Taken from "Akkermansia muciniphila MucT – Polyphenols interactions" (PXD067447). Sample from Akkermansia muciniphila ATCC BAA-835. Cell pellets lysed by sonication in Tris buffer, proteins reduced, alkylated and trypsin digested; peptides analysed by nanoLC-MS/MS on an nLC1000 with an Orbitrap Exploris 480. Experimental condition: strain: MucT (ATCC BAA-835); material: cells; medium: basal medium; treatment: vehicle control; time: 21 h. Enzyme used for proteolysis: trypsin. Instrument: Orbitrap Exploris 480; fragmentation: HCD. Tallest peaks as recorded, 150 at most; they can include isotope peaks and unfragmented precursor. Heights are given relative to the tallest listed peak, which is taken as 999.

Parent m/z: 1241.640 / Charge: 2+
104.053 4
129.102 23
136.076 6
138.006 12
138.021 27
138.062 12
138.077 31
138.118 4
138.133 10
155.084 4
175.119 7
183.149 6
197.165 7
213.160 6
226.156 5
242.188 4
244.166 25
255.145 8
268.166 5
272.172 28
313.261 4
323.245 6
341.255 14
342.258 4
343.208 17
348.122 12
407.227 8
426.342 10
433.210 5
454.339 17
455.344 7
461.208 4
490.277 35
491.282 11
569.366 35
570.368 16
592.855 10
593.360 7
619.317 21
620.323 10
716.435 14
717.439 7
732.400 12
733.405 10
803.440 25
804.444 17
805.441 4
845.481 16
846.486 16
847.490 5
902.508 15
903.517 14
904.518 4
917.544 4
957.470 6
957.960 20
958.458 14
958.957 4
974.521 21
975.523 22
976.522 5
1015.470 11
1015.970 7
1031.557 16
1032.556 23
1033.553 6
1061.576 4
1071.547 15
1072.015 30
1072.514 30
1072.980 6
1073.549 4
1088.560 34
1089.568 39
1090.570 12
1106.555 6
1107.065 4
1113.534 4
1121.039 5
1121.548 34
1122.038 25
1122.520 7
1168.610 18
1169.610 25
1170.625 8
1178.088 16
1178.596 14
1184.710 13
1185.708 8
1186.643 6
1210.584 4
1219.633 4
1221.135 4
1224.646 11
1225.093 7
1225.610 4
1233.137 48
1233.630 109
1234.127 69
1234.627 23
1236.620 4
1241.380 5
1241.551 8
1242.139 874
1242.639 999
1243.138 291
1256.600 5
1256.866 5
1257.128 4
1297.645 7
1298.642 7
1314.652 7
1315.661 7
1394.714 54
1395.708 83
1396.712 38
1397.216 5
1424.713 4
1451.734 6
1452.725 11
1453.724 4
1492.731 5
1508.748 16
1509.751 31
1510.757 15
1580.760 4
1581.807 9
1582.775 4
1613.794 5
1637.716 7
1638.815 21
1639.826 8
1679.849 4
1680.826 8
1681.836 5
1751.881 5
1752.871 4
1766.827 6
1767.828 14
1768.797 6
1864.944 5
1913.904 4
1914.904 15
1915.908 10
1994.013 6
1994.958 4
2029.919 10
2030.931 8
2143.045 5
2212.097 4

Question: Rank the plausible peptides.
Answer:
* KLVIDFEENPEHEVALEFAPR (0.99)

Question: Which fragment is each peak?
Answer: 175.119 y1+, 242.188 b2+, 255.145 y2-NH3+, 272.172 y2+, 313.261 a3+, 323.245 b3-H2O+, 341.255 b3+, 342.258 b3+ iso1, 343.208 y3+, 426.342 a4+, 454.339 b4+, 455.344 b4+ iso1, 490.277 y4+, 491.282 y4+ iso1, 569.366 b5+, 570.368 b5+ iso1, 619.317 y5+, 620.323 y5+ iso1, 716.435 b6+, 717.439 b6+ iso1, 732.400 y6+, 733.405 y6+ iso1, 803.440 y7+, 804.444 y7+ iso1, 805.441 y7+ iso2, 845.481 b7+, 846.486 b7+ iso1, 847.490 b7+ iso2, 902.508 y8+, 903.517 y8+ iso1, 904.518 y8+ iso2, 974.521 b8+, 975.523 b8+ iso1, 976.522 b8+ iso2, 1031.557 y9+, 1071.547 b9-NH3+, 1088.560 b9+, 1089.568 b9+ iso1, 1090.570 b9+ iso2, 1121.039 y19++, 1168.610 y10+, 1169.610 y10+ iso1, 1297.645 y11+, 1298.642 y11+ iso1, 1314.652 b11+, 1315.661 b11+ iso1, 1394.714 y12+, 1395.708 y12+ iso1, 1396.712 y12+ iso2, 1508.748 y13+, 1580.760 b13+, 1766.827 y15+, 1913.904 y16+

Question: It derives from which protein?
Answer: GreA/GreB family elongation factor (Amuc_0531, B2UNZ9), residues 50 to 70.